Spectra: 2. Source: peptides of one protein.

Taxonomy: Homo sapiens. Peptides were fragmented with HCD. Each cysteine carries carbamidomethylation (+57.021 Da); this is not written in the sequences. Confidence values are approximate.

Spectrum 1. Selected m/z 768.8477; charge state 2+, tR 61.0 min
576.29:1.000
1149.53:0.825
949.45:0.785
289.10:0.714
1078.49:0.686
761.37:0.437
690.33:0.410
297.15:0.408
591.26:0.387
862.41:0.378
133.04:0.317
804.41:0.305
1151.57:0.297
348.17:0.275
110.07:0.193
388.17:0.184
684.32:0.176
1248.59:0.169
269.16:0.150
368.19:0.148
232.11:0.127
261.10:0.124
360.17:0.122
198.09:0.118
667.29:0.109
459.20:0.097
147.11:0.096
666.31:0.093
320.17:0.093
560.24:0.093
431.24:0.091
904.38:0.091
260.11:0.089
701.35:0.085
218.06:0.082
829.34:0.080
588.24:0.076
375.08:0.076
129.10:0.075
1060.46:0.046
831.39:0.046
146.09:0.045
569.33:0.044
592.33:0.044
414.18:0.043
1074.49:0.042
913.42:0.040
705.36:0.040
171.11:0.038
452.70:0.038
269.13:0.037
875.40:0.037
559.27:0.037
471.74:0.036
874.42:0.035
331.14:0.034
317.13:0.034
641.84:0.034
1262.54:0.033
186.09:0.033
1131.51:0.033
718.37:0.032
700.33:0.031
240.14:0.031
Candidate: AGCVAESTAVCRAQG (0.99)
Peaks accounted for:
576.29:1.000 = ?
1149.53:0.825 = y11
949.45:0.785 = y9
289.10:0.714 = b3
1078.49:0.686 = y10
761.37:0.437 = y7
690.33:0.410 = y6
297.15:0.408 = ?
591.26:0.387 = y5
862.41:0.378 = y8
133.04:0.317 = C(cam) immonium
804.41:0.305 = ?
1151.57:0.297 = ?
348.17:0.275 = ?
110.07:0.193 = ?
388.17:0.184 = b4
684.32:0.176 = ?
1248.59:0.169 = y12
269.16:0.150 = ?
368.19:0.148 = ?
232.11:0.127 = int. CV-CO
261.10:0.124 = a3
360.17:0.122 = a4
198.09:0.118 = ?
667.29:0.109 = b13++
459.20:0.097 = b5
147.11:0.096 = ?
666.31:0.093 = ?
320.17:0.093 = ?
560.24:0.093 = ?
431.24:0.091 = y4
904.38:0.091 = ?
260.11:0.089 = int. CV
701.35:0.085 = ?
218.06:0.082 = int. GC
829.34:0.080 = b9-H2O
588.24:0.076 = b6
375.08:0.076 = ?
129.10:0.075 = ?
1060.46:0.046 = y10-H2O
831.39:0.046 = ?
146.09:0.045 = ?
569.33:0.044 = ?
592.33:0.044 = ?
414.18:0.043 = ?
1074.49:0.042 = ?
913.42:0.040 = ?
705.36:0.040 = ?
171.11:0.038 = int. VA
452.70:0.038 = ?
269.13:0.037 = ?
875.40:0.037 = ?
559.27:0.037 = ?
471.74:0.036 = ?
874.42:0.035 = ?
331.14:0.034 = int. CVA
317.13:0.034 = int. GCV
641.84:0.034 = ?
1262.54:0.033 = b12
186.09:0.033 = y2-H2O
1131.51:0.033 = y11-H2O
718.37:0.032 = ?
700.33:0.031 = ?
240.14:0.031 = ?

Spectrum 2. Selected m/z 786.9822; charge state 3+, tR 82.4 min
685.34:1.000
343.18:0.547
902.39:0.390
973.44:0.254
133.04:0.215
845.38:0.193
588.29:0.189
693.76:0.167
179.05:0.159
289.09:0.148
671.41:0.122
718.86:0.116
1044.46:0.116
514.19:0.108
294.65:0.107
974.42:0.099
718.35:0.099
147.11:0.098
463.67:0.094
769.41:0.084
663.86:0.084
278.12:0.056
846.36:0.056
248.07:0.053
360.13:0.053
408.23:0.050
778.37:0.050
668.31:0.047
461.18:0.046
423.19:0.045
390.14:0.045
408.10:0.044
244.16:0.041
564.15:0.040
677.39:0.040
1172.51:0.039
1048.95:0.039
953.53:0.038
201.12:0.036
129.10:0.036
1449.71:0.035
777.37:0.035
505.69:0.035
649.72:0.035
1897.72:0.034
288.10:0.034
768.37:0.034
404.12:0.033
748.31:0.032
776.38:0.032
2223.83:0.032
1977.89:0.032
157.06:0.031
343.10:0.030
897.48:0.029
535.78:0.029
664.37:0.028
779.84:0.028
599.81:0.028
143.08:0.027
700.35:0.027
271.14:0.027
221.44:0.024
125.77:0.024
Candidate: CSCSSSSGLTCQAAGCPPGRVC (0.99)
Peaks accounted for:
685.34:1.000 = y6
343.18:0.547 = y6++
902.39:0.390 = y8
973.44:0.254 = y9
133.04:0.215 = a1
845.38:0.193 = y7
588.29:0.189 = y5
693.76:0.167 = ?
179.05:0.159 = y1
289.09:0.148 = int. CQ
671.41:0.122 = ?
718.86:0.116 = ?
1044.46:0.116 = y10
514.19:0.108 = ?
294.65:0.107 = y5++
974.42:0.099 = ?
718.35:0.099 = ?
147.11:0.098 = ?
463.67:0.094 = ?
769.41:0.084 = ?
663.86:0.084 = ?
278.12:0.056 = y2
846.36:0.056 = ?
248.07:0.053 = b2
360.13:0.053 = int. CQA
408.23:0.050 = int. PPGR
778.37:0.050 = ?
668.31:0.047 = y6-NH3
461.18:0.046 = int. TCQA
423.19:0.045 = y7++
390.14:0.045 = int. TCQ
408.10:0.044 = b3
244.16:0.041 = ?
564.15:0.040 = b5-H2O
677.39:0.040 = ?
1172.51:0.039 = y11
1048.95:0.039 = ?
953.53:0.038 = ?
201.12:0.036 = ?
129.10:0.036 = ?
1449.71:0.035 = ?
777.37:0.035 = ?
505.69:0.035 = ?
649.72:0.035 = ?
1897.72:0.034 = ?
288.10:0.034 = ?
768.37:0.034 = ?
404.12:0.033 = ?
748.31:0.032 = ?
776.38:0.032 = ?
2223.83:0.032 = ?
1977.89:0.032 = ?
157.06:0.031 = ?
343.10:0.030 = ?
897.48:0.029 = ?
535.78:0.029 = ?
664.37:0.028 = ?
779.84:0.028 = ?
599.81:0.028 = ?
143.08:0.027 = int. AA
700.35:0.027 = ?
271.14:0.027 = int. QAA
221.44:0.024 = ?
125.77:0.024 = ?

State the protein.
IgGFc-binding protein (FCGBP, Q9Y6R7).